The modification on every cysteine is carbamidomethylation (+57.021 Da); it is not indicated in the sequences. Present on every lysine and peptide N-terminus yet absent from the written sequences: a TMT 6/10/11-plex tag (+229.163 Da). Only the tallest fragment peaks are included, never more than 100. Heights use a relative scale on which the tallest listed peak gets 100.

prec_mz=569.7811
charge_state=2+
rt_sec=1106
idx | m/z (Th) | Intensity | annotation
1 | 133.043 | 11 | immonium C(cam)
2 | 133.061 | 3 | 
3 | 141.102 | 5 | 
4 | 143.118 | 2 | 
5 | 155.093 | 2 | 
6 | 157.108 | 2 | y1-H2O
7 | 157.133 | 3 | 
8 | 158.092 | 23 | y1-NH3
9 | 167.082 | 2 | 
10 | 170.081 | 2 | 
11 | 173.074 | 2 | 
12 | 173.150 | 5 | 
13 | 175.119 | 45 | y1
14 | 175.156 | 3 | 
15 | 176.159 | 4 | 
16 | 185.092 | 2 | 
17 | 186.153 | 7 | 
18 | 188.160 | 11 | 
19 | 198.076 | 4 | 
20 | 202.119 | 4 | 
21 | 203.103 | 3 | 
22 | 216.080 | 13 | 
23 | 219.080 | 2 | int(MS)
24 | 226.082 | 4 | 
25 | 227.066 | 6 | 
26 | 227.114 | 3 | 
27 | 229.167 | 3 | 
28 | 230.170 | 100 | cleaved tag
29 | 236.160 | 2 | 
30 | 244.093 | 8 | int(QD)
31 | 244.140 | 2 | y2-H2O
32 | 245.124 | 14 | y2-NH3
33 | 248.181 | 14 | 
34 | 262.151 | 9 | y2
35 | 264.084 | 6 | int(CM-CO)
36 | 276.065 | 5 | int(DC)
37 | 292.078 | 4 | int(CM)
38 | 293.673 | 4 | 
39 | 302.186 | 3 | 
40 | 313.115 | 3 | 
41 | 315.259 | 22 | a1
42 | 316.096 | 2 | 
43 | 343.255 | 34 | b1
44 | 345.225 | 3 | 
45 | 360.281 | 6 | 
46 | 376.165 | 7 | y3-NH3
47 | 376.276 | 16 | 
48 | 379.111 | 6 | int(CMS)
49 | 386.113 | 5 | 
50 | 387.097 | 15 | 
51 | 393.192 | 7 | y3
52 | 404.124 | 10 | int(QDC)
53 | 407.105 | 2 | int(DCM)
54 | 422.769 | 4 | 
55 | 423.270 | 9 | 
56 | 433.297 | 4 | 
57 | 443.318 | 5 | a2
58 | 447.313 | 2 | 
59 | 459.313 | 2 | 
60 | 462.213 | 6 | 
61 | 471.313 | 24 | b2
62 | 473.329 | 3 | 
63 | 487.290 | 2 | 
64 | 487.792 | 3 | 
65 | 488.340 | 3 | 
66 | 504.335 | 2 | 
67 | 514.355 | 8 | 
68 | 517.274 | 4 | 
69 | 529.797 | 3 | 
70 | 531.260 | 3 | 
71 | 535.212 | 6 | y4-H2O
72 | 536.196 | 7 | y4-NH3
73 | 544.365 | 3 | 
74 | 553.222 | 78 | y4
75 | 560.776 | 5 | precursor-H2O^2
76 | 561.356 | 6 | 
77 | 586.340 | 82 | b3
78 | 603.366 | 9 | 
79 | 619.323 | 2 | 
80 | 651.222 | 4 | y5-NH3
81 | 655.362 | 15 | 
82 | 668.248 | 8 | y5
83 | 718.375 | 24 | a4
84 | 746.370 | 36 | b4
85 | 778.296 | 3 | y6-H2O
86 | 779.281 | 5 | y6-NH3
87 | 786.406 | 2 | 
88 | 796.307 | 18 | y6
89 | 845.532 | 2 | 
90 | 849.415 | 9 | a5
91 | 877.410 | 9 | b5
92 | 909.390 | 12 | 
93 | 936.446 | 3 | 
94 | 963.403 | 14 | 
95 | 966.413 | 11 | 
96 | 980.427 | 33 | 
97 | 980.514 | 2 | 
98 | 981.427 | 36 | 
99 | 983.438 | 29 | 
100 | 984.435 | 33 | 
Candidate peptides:
  LQDCMSR [near certain]
PTMs: only the fixed ones
Chemical formula: C42[13C]4H80N13[15N]O15S2
Theoretical neutral mass: 1137.5474 Da
Precursor mass error: +0.3 ppm
Residues whose order the peaks leave open: none

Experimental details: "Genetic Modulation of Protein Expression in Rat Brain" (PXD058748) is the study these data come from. Taxon: Rattus norvegicus. Experimental condition: material: whole brain. Digestion: trypsin. Acquisition: HCD on Orbitrap Fusion.